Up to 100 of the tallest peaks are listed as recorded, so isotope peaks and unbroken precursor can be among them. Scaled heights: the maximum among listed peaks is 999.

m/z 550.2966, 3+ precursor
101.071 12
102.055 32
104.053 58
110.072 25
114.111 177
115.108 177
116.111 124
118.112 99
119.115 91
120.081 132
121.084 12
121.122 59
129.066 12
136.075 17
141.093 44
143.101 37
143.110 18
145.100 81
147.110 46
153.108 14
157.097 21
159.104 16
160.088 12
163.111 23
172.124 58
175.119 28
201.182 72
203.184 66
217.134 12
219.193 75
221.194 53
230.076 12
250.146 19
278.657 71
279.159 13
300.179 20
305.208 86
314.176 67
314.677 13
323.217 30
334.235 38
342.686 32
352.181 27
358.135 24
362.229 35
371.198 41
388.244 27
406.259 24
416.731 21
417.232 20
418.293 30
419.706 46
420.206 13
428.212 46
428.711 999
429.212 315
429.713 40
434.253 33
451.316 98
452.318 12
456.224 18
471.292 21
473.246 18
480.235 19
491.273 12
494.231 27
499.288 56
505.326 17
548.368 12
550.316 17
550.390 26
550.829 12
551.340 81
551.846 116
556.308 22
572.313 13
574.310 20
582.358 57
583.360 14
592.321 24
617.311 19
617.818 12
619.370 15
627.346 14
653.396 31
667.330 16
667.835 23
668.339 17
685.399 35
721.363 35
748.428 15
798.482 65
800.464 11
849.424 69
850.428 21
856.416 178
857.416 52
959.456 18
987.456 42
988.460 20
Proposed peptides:
* [+304.2054]-EGTEQFAMK[+304.2054] (0.90)
Modifications: an iTRAQ 8-plex tag on the N-terminus and an iTRAQ 8-plex tag on K9
Chemical formula: C58[13C]14H117N17[15N]2O22S
Monoisotopic mass: 1647.8752 Da
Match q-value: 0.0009
Protein match: Alanine racemase (C7M84_009895, A0A3R7P0B9)
Protein positions: 263-271
Taxon: Penaeus vannamei
Precursor neutral mass: 1647.868 Da
Residues whose order the peaks leave open: none
Annotation: 101.071 = imm Q; 102.055 = imm E; 104.053 = imm M; 114.111 = reporter ion; 115.108 = reporter ion; 116.111 = reporter ion; 118.112 = reporter ion; 119.115 = reporter ion; 121.122 = reporter ion; 406.259 = a1; 434.253 = b1; 451.316 = y1; 452.318 = y1+i; 491.273 = b2; 574.310 = b3-H2O; 582.358 = y2; 583.360 = y2+i; 592.321 = b3; 653.396 = y3; 721.363 = b4; 800.464 = y4; 849.424 = b5; 850.428 = b5+i

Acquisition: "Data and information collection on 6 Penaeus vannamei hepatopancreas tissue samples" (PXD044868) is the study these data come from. Source organism: Penaeus vannamei. Hepatopancreas protein extraction, iTRAQ labelling of pooled subgroups (3 per group), LC-MS/MS on a Q Exactive HF. The proteins had been digested by trypsin. Recorded on Q Exactive HF.